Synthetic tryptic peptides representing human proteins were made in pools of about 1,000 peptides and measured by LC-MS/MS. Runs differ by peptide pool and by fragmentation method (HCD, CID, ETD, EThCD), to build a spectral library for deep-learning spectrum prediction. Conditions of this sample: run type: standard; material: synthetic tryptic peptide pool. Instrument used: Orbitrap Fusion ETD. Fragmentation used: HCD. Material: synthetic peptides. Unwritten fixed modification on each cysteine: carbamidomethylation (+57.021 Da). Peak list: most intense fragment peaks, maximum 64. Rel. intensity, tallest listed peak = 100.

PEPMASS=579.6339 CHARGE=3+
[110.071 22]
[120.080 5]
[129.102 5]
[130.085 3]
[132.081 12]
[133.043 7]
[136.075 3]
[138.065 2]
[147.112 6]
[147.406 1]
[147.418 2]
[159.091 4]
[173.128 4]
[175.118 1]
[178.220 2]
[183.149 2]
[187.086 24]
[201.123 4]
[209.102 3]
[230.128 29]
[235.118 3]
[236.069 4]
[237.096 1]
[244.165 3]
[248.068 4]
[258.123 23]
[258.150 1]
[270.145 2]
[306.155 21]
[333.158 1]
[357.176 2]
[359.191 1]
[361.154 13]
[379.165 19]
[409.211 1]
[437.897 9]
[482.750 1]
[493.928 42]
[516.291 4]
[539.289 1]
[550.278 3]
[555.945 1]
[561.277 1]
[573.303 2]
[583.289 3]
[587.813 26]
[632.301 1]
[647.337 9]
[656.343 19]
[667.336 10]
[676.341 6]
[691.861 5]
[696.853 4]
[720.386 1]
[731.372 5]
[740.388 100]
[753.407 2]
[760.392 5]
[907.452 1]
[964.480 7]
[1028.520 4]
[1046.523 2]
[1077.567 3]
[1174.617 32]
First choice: AWPAHPLGFGSRTPDK, near certain
Modifications: none | Explained intensity: 69%
Peak labels: {"H immonium": 110.071, "F immonium": 120.080, "y1-H2O": 129.102, "y1-NH3": 130.085, "y1": 147.112, "W immonium": 159.091, "int. AH": 209.102, "a2": 230.128, "int. HP": 235.118, "b2": 258.123, "int. PAH": 306.155, "y3": 359.191, "y14 3+": 493.928, "int. PAHPL": 516.291, "y10 2+": 539.289, "b11 2+": 561.277, "y11 2+": 587.813, "y12-H2O 2+": 647.337, "y12 2+": 656.343, "y13 2+": 691.861, "y14 2+": 740.388, "y7": 760.392, "y9": 964.480, "y10": 1077.567, "y11": 1174.617}